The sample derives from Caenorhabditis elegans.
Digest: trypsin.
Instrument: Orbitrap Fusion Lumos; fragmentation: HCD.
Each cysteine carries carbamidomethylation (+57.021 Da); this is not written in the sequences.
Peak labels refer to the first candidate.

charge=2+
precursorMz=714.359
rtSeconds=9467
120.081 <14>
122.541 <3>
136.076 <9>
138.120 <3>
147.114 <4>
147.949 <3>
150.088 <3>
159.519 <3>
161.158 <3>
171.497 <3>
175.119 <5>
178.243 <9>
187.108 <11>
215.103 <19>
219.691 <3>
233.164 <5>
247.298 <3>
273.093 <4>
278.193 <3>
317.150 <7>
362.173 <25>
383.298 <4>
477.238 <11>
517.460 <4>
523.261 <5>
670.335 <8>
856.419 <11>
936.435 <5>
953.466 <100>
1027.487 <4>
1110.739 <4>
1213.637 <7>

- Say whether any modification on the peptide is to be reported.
  No.

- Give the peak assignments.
  175.12 → y1
523.26 → y4
670.34 → y5
856.42 → y6
953.47 → y7
477.24 → y7++
1213.64 → y9
215.10 → b2
362.17 → b3
936.44 → y7-NH3
187.11 → a2
120.08 → imm(F)
136.08 → imm(Y)

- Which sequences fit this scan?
  DVFLPWFNAYR [0.99]

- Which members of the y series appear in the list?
  y1, y4, y5, y6, y7 and y9.

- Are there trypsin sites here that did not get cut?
  Count: 0.